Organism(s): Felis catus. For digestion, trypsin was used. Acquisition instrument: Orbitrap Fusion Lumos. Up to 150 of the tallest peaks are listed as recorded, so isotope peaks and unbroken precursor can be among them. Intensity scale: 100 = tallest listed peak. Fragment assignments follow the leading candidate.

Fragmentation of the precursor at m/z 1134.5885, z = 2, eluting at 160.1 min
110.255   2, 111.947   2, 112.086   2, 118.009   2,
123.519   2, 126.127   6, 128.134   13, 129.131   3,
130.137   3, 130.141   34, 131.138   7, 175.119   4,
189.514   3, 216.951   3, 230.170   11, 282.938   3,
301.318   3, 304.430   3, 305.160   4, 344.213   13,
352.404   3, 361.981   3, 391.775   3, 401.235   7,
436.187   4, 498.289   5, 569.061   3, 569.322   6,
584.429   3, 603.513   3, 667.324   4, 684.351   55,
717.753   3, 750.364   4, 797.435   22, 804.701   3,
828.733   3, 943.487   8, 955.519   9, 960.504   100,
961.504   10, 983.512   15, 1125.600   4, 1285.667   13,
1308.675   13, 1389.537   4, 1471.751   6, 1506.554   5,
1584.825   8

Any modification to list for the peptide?
Yes, specifically a TMT 6/10/11-plex tag on the N-terminus.

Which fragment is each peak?
y_8 = 960.504; b_5 = 684.351; reporter = 130.141; b_6 = 797.435; b_7 = 983.512; reporter = 128.134; y_11 = 1285.667; b_10 = 1308.675; b_1 = 344.213; tag ion = 230.170; y_8+i = 961.504; a_7 = 955.519; y_13 = 1584.825; y_8-NH3 = 943.487; reporter = 131.138; b_2 = 401.235; b_4 = 569.322; y_12 = 1471.751; reporter = 126.127; b_3 = 498.289; b_5-NH3 = 667.324; y_1 = 175.119; y_2-NH3 = 305.160; y_6 = 750.364; reporter = 130.137; reporter = 129.131; imm. R-NH3 = 112.086

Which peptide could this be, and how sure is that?
(tmt)-NGPADIWPLDPLNGAWFR, probability 99%